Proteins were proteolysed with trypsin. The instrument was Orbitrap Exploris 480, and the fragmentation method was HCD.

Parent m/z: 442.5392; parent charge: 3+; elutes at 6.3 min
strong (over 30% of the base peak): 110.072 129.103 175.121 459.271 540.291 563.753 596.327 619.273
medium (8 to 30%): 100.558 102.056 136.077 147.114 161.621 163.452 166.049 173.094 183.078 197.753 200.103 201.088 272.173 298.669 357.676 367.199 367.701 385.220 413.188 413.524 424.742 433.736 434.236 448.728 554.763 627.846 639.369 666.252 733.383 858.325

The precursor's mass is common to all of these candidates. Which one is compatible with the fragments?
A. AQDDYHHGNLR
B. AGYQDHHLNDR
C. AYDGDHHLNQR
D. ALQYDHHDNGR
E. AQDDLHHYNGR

A fits best. Per candidate, the matched b and y ions number 9 for A, 1 for B, 1 for C, 1 for D and 4 for E.

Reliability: near certain
Fragment ions: Imm-H = 110.072, Imm-Y = 136.077, y1 = 175.121, b2-NH3 = 183.078, b2 = 200.103, y5 2+ = 298.669, y6 2+ = 367.199, y3-NH3 = 385.220, y7 2+ = 448.728, y4 = 459.271, y9 2+ = 563.753, y5 = 596.327, y10-NH3 2+ = 619.273, y6 = 733.383